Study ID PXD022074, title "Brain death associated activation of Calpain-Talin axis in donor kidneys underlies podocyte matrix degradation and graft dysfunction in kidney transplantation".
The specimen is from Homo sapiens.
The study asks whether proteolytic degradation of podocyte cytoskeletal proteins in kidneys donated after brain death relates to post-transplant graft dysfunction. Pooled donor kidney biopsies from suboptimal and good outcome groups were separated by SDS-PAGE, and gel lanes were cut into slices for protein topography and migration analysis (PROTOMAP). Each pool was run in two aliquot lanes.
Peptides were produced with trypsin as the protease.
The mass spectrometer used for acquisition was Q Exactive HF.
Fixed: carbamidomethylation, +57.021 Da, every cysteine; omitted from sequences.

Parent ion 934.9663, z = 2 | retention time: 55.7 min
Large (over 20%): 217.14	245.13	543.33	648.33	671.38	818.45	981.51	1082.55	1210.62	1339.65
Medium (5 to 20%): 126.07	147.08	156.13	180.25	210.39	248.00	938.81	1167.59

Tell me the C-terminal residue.
R = arginine.

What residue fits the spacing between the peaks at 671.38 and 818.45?
The match is phenylalanine (F): gap 147.07, residue mass 147.07.

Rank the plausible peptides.
1) LMVDAEQTYFQPAISR - 0.99

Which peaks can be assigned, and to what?
y5: 543.33
y6: 671.38
y7: 818.45
y8: 981.51
y9: 1082.55
y10: 1210.62
y11: 1339.65
b2: 245.13
a2: 217.14

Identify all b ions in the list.
b2.